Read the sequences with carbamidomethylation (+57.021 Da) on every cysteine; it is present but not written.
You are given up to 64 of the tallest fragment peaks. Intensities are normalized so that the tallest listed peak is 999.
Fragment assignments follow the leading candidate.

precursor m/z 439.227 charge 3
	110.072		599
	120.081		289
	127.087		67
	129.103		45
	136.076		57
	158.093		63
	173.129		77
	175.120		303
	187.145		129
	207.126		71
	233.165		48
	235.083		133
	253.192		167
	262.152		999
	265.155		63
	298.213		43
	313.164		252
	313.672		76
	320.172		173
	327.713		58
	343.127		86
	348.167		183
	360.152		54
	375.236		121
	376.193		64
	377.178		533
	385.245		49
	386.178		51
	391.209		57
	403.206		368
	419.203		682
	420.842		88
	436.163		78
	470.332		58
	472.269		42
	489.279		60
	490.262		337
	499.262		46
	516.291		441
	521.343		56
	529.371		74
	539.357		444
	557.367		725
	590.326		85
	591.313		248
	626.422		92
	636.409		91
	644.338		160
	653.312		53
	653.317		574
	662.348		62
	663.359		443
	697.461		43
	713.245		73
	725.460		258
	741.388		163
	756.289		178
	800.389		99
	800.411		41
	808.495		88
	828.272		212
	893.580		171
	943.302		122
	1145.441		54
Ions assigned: 110.072 is H immonium | 120.081 is F immonium | 158.093 is y1-NH3+ | 175.120 is y1+ | 235.083 is b2+ | 320.172 is a3+ | 348.167 is b3+ | 386.178 is y4-NH3+ | 391.209 is a4+ | 403.206 is y4+ | 419.203 is b4+ | 499.262 is y5-NH3+ | 516.291 is y5+ | 653.317 is b6+ | 663.359 is y6+ | 800.389 is b7+ | 800.411 is y7+
Candidate peptides:
1. HN(-nh3)LAPHFIGGNR (confidence 75%)

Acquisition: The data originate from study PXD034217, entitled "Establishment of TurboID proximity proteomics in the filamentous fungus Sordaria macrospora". The biological material was derived from Sordaria macrospora. Sample details: material: mycelium; medium: Sordaria Westergaard's medium with 50 nM biotin and 40 mg/L arginine; time: 4 days growth; treatment: biotin boost 10 µM, 30 min; extract: biotin affinity purification (Strep-Tactin). Proteolysis was carried out with trypsin. Instrument used: Q Exactive HF. Fragments with a clear isotope pattern were recalculated as singly charged ions.